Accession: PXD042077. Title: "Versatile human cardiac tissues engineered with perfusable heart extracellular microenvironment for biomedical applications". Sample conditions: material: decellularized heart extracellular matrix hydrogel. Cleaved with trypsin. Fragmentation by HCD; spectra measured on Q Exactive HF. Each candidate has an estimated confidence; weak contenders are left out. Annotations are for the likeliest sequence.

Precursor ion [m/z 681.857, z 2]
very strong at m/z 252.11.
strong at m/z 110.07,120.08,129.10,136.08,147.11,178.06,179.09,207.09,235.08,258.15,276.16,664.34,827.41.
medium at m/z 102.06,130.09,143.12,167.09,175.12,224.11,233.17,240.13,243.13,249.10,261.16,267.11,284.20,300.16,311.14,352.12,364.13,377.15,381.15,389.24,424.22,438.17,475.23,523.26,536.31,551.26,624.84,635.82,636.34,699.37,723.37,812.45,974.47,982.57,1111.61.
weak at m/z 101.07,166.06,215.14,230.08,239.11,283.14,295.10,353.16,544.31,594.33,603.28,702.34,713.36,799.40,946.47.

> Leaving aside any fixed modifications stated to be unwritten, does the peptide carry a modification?
Yes, the peptide bears carbamidomethylation on the N-terminus.

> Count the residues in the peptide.
Number of residues: 11.

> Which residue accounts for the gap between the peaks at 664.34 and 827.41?
The gap comes to 163.07. The residue that fits is tyrosine (Y), residue mass 163.06.

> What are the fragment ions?
mz,ion
147.11,y1 +K
276.16,y2 +E
389.24,y3 +I
536.31,y4 +F
699.37,y5 +Y
812.45,y6 +L
982.57,y8 +GI
1111.61,y9 +E
624.84,y10++ +H
252.11,b2 +[Carbamidomethyl]-GH
381.15,b3 +E
438.17,b4 +G
551.26,b5 +I
664.34,b6 +L
827.41,b7 +Y
974.47,b8 +F
129.10,y1-H2O
130.09,y1-NH3
258.15,y2-H2O
224.11,a2
353.16,a3
523.26,a5
215.14,internal IE-CO
233.17,internal FI-CO
239.11,internal HE-CO
243.13,internal IE
249.10,internal HE-H2O
261.16,internal FI
267.11,internal HE
283.14,internal YF-CO
284.20,internal GIL
300.16,internal EGI
311.14,internal YF
424.22,internal LYF
102.06,imm. E
110.07,imm. H
120.08,imm. F
136.08,imm. Y

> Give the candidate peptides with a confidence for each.
[Carbamidomethyl]-GHEGILYFIEK
P(correct): 0.85

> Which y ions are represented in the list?
y1, y2, y3, y4, y5, y6, y8, y9 and y10.

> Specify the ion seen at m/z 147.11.
Identity of m/z 147.11: y1 - the last residue (K), charge 1+.